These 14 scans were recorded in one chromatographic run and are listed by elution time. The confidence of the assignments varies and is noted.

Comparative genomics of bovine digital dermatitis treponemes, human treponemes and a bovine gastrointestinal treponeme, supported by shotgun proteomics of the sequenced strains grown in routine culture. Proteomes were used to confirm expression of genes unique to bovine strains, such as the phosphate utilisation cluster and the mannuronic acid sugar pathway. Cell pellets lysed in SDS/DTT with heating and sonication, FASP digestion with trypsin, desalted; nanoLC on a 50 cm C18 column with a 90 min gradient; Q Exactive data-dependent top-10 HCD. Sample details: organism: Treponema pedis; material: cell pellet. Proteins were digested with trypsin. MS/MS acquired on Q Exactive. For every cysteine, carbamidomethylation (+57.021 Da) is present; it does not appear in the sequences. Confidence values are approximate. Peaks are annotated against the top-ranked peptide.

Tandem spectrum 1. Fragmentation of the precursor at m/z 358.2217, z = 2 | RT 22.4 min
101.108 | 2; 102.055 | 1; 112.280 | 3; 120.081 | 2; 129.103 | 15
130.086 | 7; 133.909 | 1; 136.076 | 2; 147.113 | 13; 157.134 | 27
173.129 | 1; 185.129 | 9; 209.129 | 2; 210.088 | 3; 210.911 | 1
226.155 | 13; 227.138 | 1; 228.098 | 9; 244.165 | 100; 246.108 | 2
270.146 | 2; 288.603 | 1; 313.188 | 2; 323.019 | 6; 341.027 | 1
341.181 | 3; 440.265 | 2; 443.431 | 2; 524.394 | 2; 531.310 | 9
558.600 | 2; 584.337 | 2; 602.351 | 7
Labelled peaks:
| m/z | ion |
|---|---|
| 101.108 | imm(K) |
| 129.103 | y1-H2O |
| 130.086 | y1-NH3 |
| 147.113 | y1 |
| 157.134 | a2 |
| 185.129 | b2 |
| 226.155 | y2-H2O |
| 227.138 | y2-NH3 |
| 228.098 | int(ASS-H2O) |
| 244.165 | y2 |
| 246.108 | int(ASS) |
| 341.181 | b4-H2O |
| 531.310 | y5 |
| 584.337 | y6-H2O |
| 602.351 | y6 |
Peptide: LASSIPK
Reliability: 70%
Alternative assignments: nothing close

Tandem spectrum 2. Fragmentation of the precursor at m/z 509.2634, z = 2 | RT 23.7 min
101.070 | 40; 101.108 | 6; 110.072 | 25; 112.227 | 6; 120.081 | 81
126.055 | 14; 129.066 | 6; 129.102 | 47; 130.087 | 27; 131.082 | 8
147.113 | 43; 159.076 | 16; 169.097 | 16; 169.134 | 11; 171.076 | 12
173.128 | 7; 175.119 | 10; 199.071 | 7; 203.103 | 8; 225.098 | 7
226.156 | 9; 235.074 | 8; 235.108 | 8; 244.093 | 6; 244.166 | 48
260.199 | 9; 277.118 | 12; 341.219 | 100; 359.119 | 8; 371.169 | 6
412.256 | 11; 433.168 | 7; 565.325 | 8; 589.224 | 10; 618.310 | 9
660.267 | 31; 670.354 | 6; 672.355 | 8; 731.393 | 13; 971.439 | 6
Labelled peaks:
| m/z | ion |
|---|---|
| 101.070 | imm(Q) |
| 101.108 | imm(K) |
| 129.102 | y1-H2O |
| 130.087 | y1-NH3 |
| 131.082 | a2 |
| 147.113 | y1 |
| 159.076 | b2 |
| 260.199 | y2 |
| 618.310 | y5 |
| 731.393 | y6 |
Peptide: TGQLNEDIK
Reliability: 85%
Alternative assignments: nothing close
Modifications: none | Protein match: Glucose-6-phosphate isomerase (pgi, S6A839) | Protein positions: 408-416 | Residues the ladder does not order: T1-G2, N5-D7

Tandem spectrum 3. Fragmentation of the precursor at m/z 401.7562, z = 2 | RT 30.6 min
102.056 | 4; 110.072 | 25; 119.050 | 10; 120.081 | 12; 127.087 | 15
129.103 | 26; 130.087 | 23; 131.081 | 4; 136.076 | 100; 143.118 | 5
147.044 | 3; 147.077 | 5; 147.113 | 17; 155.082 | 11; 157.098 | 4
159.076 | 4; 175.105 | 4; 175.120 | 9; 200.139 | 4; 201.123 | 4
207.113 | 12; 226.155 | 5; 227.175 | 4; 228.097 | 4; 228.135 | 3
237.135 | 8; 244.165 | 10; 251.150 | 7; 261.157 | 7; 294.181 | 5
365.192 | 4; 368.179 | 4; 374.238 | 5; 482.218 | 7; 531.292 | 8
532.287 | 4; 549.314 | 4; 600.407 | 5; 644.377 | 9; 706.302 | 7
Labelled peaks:
| m/z | ion |
|---|---|
| 129.103 | y1-H2O |
| 130.087 | y1-NH3 |
| 147.113 | y1 |
| 175.105 | a2 |
| 244.165 | y4++ |
| 261.157 | y2 |
| 374.238 | y3 |
| 600.407 | y5 |
Peptide: TTLLLNK
Reliability: 90%
Alternative assignments: nothing close
Modifications: none | Protein match: Band 7 domain-containing protein (TPE_1051, S5ZLU0) | Protein positions: 50-56 | Residues the ladder does not order: none

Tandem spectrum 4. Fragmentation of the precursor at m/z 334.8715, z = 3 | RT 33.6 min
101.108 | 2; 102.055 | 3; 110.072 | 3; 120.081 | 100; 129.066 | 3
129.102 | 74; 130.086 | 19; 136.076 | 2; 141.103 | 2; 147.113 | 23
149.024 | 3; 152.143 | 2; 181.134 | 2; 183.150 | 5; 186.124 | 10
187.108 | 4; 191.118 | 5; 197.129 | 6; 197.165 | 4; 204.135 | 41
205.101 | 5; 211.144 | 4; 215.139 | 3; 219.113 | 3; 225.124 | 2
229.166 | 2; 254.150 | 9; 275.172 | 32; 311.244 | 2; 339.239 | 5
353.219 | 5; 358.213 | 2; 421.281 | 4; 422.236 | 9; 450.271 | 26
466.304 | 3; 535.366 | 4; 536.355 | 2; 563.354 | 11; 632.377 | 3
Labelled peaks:
| m/z | ion |
|---|---|
| 101.108 | imm(K) |
| 102.055 | a1 |
| 120.081 | imm(F) |
| 129.066 | int(AG) |
| 129.102 | y1-H2O |
| 130.086 | y1-NH3 |
| 147.113 | y1 |
| 183.150 | int(PL-CO) |
| 186.124 | y2-H2O |
| 187.108 | y2-NH3 |
| 191.118 | int(FA-CO) |
| 204.135 | y2 |
| 211.144 | int(PL) |
| 215.139 | a2 |
| 219.113 | int(FA) |
| 225.124 | b2-H2O |
| 275.172 | y3 |
| 339.239 | int(IKP) |
| 353.219 | b3-H2O |
| 358.213 | int(PLF) |
| 422.236 | y4 |
| 450.271 | b4-H2O |
| 563.354 | b5-H2O |
| 632.377 | y6 |
Peptide: EIKPLFAGK
Reliability: 95%
Alternative assignments: nothing close
Modifications: none | Protein match: methylaspartate ammonia-lyase (TPE_1176, S6A3L3) | Protein positions: 96-104 | Residues the ladder does not order: E1-K3, P4-L5

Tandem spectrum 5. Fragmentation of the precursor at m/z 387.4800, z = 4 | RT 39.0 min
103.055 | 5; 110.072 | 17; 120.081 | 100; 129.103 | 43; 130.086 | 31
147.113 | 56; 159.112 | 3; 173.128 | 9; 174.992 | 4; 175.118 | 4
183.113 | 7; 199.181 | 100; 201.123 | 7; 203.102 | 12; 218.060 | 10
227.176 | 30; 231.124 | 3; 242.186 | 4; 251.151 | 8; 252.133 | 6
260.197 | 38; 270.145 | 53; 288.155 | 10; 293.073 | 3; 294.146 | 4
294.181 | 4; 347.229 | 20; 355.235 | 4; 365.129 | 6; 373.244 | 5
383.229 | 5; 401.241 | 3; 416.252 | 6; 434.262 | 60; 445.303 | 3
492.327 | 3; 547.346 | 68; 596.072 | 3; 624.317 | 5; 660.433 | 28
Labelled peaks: nothing assigned
Peptide: unknown

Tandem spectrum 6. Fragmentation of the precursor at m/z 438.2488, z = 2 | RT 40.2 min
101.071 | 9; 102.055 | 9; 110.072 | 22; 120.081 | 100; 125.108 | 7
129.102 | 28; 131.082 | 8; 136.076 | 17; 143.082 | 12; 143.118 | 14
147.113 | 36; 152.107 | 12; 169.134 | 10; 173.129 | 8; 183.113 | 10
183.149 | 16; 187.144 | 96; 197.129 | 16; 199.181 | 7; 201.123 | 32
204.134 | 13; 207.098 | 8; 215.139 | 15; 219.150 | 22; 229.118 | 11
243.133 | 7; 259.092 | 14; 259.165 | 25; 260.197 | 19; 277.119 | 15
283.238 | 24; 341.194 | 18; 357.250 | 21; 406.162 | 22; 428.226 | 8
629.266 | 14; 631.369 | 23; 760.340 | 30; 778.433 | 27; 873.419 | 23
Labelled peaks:
| m/z | ion |
|---|---|
| 102.055 | a1 |
| 120.081 | imm(F) |
| 129.102 | y1-H2O |
| 147.113 | y1 |
| 259.092 | b2 |
| 260.197 | y2 |
| 357.250 | y3 |
| 406.162 | b3 |
Peptide: EEFIPIK
Reliability: 65%
Alternative assignments: nothing close

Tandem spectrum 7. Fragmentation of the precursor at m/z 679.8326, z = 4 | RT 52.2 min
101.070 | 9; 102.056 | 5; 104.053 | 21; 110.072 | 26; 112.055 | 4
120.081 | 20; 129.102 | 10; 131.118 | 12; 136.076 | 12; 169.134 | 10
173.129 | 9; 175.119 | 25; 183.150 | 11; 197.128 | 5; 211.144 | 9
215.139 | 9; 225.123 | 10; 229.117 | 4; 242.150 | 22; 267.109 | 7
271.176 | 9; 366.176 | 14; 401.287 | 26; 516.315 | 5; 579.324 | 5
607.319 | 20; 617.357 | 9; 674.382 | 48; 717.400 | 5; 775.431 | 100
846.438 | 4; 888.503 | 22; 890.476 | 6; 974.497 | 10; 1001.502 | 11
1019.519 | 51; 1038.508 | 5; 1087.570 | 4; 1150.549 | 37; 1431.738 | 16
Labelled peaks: nothing assigned
Peptide: not identified
A peptide near this m/z would explain some peaks: IQVEHPVSEMITGTDIIR (3+, m/z 680.03): y1 175.119, b2 242.150, y3 401.287, y4 516.315, b5 607.319, y5 617.357, y6 674.382, y7 775.431, b8 890.476, b9 1019.519, b10 1150.549

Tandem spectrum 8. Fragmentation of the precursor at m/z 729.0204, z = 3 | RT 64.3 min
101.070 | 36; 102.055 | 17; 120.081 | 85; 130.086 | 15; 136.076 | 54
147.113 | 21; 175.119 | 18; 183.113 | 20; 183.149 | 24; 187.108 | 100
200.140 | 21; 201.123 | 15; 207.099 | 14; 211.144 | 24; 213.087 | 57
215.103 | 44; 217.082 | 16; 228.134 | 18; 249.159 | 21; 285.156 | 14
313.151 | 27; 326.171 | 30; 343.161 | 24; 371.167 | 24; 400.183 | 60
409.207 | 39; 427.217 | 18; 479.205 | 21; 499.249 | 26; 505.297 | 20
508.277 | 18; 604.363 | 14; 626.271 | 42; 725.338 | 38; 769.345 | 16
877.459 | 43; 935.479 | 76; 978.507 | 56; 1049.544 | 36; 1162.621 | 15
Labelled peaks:
| m/z | ion |
|---|---|
| 101.070 | a1 |
| 102.055 | imm(E) |
| 120.081 | imm(F) |
| 175.119 | y1 |
| 200.140 | a2 |
| 228.134 | b2 |
| 313.151 | int(NTP) |
| 479.205 | y4 |
| 626.271 | y5 |
| 725.338 | y6 |
| 935.479 | y8 |
Peptide: QVISEFMAENTPIVFGSCR
Reliability: 90%
Alternative assignments: nothing close
Modifications: only the fixed ones | Protein match: Cytidine deaminase (cdd, S5ZPX8) | Protein positions: 96-114 | Residues the ladder does not order: Q1-V2, I3-T11, P12-I13, G16-C18
Another precursor seems to contribute: DVQGVPDITVLATGSEVSTAVK (3+, m/z 729.39): y1 147.113, b2 215.103, b3 343.161, b4 400.183, b5 499.249, y5 505.297, y6 604.363, y9 877.459, y10 978.507, y11 1049.544

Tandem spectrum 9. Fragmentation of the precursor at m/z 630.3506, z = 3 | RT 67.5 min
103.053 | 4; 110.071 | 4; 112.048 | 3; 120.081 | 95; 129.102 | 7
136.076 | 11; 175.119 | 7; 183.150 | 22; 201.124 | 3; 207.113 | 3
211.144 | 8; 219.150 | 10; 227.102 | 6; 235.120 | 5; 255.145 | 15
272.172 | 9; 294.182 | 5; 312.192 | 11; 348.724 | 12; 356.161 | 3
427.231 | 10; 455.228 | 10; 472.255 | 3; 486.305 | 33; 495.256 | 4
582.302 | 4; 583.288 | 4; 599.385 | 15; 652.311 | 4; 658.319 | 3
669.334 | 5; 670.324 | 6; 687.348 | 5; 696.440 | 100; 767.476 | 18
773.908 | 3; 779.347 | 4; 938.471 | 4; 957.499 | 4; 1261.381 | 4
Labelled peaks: nothing assigned
Peptide: no confident match

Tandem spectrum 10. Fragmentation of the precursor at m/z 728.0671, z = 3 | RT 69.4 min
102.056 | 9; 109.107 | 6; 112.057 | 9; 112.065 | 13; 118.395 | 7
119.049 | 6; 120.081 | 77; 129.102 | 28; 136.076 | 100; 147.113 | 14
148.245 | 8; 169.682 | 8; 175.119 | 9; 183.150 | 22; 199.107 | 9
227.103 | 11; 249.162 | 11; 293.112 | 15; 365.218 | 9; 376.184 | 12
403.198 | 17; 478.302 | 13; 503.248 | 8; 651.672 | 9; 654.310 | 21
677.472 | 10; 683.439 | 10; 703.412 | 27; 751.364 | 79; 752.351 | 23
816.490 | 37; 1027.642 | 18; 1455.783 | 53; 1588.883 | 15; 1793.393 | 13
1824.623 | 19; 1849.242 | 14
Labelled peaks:
| m/z | ion |
|---|---|
| 102.056 | imm(E) |
| 120.081 | imm(F) |
| 129.102 | y1-H2O |
| 136.076 | imm(Y) |
| 147.113 | y1 |
| 183.150 | a2 |
| 199.107 | int(PE-CO) |
| 227.103 | int(PE) |
| 293.112 | int(YE) |
| 365.218 | int(PGPI) |
| 376.184 | y7++ |
| 478.302 | int(PGPIL) |
| 503.248 | int(PIYE) |
| 654.310 | y6 |
| 703.412 | b7 |
| 751.364 | y7 |
| 816.490 | b8 |
Peptide: IPQPGPILPIYEIPEGFSSK
Reliability: 90%
Alternative assignments: nothing close
Modifications: none | Protein match: DNA polymerase III subunit alpha (dnaE, S5ZTB4) | Protein positions: 278-297 | Residues the ladder does not order: I1-I7, P9-I13, E15-S19

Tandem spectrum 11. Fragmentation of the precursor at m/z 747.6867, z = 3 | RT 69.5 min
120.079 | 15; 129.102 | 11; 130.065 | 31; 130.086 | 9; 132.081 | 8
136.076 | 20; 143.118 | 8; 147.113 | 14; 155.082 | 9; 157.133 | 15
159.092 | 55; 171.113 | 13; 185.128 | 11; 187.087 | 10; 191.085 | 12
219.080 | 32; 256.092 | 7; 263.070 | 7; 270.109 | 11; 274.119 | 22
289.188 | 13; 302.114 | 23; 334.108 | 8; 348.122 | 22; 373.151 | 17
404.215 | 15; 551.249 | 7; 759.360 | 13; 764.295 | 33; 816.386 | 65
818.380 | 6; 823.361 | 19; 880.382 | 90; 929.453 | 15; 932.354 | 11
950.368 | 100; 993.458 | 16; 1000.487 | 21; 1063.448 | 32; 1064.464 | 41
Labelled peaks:
| m/z | ion |
|---|---|
| 129.102 | y1-H2O |
| 130.086 | y1-NH3 |
| 136.076 | imm(Y) |
| 147.113 | y1 |
| 157.133 | a2 |
| 185.128 | b2 |
| 404.215 | y3 |
| 1064.464 | y20++ |
Peptide: LATALDDGDYETADALTTEQK
Reliability: 35%
Alternative assignments: nothing close
Another precursor seems to contribute: M[+15.9949]AEFGPDWIIALGGGSAM[+15.9949]DAAK (3+, m/z 747.35): b2 219.080, y3 289.188, b3 348.122, y5 551.249, b7 764.295, y9 823.361, y10 880.382, b8 950.368, b9 1063.448

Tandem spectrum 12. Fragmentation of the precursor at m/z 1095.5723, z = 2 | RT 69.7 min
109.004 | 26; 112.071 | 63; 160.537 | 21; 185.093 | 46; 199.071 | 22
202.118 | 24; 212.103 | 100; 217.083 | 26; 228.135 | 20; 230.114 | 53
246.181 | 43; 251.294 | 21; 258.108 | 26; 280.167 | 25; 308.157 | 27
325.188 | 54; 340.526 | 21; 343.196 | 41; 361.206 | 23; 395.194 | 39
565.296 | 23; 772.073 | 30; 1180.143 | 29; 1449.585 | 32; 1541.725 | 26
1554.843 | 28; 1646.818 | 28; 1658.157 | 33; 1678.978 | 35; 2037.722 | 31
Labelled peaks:
| m/z | ion |
|---|---|
| 202.118 | a2 |
| 212.103 | b2-H2O |
| 230.114 | b2 |
| 246.181 | y2 |
| 325.188 | b3-H2O |
| 343.196 | b3 |
| 361.206 | y3 |
Peptide: QTISEINADFNLLQEIDVK
Reliability: 60%
Alternative assignments: nothing close

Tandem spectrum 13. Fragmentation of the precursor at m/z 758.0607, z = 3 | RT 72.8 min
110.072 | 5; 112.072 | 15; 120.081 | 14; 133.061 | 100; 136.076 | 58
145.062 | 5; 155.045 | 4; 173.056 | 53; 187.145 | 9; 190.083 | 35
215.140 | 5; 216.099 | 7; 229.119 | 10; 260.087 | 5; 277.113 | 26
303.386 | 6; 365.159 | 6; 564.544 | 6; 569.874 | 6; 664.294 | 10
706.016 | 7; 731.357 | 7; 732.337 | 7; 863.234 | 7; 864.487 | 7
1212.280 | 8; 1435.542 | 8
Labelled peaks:
| m/z | ion |
|---|---|
| 110.072 | imm(H) |
| 133.061 | y1 |
| 136.076 | imm(Y) |
| 145.062 | int(SG) |
| 173.056 | y2-NH3 |
| 187.145 | int(TI-CO) |
| 190.083 | y2 |
| 215.140 | int(TI) |
| 216.099 | int(NT) |
| 229.119 | b2 |
| 260.087 | y3-NH3 |
| 277.113 | y3 |
| 664.294 | b6 |
Peptide: IDYGNTILPWIHSTGITISGN
Reliability: 90%
Alternative assignments: nothing close
Modifications: none | Protein match: TldD/PmbA (TPE_2188, S5ZPV5) | Protein positions: 414-434 | Residues the ladder does not order: I1-D2, Y3-T6, I7-I18

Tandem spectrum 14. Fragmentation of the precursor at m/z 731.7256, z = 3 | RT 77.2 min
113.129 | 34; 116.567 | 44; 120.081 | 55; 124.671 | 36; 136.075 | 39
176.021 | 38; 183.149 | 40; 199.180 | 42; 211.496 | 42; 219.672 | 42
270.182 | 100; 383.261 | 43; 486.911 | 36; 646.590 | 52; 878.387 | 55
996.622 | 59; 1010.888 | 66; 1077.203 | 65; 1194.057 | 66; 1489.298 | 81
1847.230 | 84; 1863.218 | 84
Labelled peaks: nothing assigned
Peptide: unidentified